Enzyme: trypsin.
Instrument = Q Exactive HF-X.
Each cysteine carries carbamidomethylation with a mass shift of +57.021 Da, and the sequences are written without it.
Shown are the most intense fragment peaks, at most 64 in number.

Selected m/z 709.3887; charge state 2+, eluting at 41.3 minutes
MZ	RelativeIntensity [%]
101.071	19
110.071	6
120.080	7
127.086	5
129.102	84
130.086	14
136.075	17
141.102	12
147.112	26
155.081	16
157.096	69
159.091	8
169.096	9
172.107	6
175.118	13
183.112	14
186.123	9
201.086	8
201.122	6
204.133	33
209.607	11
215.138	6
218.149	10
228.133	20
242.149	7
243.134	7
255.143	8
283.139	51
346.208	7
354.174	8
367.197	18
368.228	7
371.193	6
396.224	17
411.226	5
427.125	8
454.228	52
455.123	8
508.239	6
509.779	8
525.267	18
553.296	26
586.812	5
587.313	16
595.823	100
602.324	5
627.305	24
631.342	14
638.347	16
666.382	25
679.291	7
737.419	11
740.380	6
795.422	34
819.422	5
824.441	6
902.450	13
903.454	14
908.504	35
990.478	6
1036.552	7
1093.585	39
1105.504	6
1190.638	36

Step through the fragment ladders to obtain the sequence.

Precursor: m/z 709.3887; charge: 2+; neutral mass: 1416.763 Da.

Reading from the C-terminal end, the y series starts at water plus a proton (19.018):
y1 147.112: +128.094 = K
y2 204.133: +57.021 = G
y3 367.197: +163.064 = Y
y4 454.228: +87.031 = S
y5 553.296: +99.068 = V
y6 666.382: +113.086 = L/I
y7 795.422: +129.040 = E
y8 908.504: +113.082 = L/I
y10 1093.585: +185.081 = maybe A + N, or G + Q; order not shown
y11 1190.638: +97.053 = P
From: last y ion; to: whole peptide (MH+); difference: 227.13 = maybe A + R, or L/I + N, or Q + V; order not shown

For the b series, read from the N-terminus and start from a proton (1.007):
b(n) 157.096: +156.089 = maybe R, or G + V; order not shown
b(n) 228.133: +71.037 = A

These steps get as far as [156.089 Da]AP[185.081 Da]LELVSYGK, leaving the gaps open. Each L may be isoleucine.

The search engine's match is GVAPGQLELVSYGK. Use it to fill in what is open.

156.089: GV, 156.090 by calculation
185.081: GQ, 185.080 by calculation
Peptide mass: 1416.761 Da (calculated).

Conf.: confident, 99%
Ion assignments: 101.071 [immonium Q], 127.086 [int. PG-CO], 129.102 [a2], 130.086 [y1-NH3], 136.075 [immonium Y], 141.102 [int. AP-CO], 147.112 [y1], 155.081 [int. PG], 157.096 [b2], 169.096 [int. AP], 186.123 [y2-H2O], 204.133 [y2], 215.138 [int. LE-CO], 228.133 [b3], 242.149 [int. QL], 243.134 [int. LE], 283.139 [int. PGQ], 354.174 [int. APGQ], 367.197 [y3], 371.193 [int. QLE], 396.224 [int. PGQL], 454.228 [y4], 509.779 [y9-H2O++], 525.267 [int. PGQLE], 553.296 [y5], 586.812 [y11-H2O++], 587.313 [y11-NH3++], 595.823 [y11++], 631.342 [y12++], 638.347 [int. PGQLEL], 666.382 [y6], 795.422 [y7], 908.504 [y8], 1093.585 [y10], 1190.638 [y11]